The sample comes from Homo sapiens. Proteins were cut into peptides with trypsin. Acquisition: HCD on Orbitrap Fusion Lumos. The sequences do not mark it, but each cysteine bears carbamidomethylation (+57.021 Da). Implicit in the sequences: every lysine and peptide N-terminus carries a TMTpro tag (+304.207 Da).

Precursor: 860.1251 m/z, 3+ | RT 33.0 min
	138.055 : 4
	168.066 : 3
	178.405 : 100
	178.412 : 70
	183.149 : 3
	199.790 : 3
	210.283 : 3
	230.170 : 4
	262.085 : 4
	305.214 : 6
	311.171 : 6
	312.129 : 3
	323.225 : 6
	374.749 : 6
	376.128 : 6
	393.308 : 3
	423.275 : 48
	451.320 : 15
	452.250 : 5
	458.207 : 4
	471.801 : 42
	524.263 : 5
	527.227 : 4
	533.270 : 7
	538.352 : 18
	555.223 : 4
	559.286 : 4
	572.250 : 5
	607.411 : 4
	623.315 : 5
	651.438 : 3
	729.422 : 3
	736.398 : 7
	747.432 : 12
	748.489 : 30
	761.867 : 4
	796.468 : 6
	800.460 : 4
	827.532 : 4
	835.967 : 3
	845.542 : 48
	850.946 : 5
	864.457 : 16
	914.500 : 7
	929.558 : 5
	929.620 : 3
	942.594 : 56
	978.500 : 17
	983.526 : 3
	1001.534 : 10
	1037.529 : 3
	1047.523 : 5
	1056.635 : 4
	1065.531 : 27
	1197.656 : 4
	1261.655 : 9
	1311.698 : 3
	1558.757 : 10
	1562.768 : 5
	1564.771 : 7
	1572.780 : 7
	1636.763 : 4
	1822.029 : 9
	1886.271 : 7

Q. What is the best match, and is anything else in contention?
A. M(+15.99)GNLQNSPVNM(+15.99)NPPPLSK
Posterior probability: 99%

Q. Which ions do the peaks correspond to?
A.
262.085 → int(NM(+15.99))
305.214 → intact tag
311.171 → int(PVN)
374.749 → y4 2+
376.128 → int(NM(+15.99)N)
423.275 → y5 2+
451.320 → y1
452.250 → b1
458.207 → int(PVNM(+15.99))
471.801 → y6 2+
538.352 → y2
572.250 → int(PVNM(+15.99)N)
623.315 → b3
651.438 → y3
736.398 → b4
748.489 → y4
800.460 → b5-CH4SO
827.532 → y5-H2O
845.542 → y5
864.457 → b5
914.500 → b6-CH4SO
942.594 → y6
978.500 → b6
1001.534 → b7-CH4SO
1047.523 → b7-H2O
1056.635 → y7
1065.531 → b7
1197.656 → b9-CH4SO
1261.655 → b9
1311.698 → b10-CH4SO
1572.780 → b12-CH4SO
1636.763 → b12

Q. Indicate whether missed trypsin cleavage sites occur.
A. There are none.

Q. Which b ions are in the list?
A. b1, b3, b4, b5, b6, b7, b9 and b12.

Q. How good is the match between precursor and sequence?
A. Calc. m/z 860.1253, error -0.2 ppm.

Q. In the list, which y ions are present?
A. y1, y2, y3, y4, y5, y6 and y7.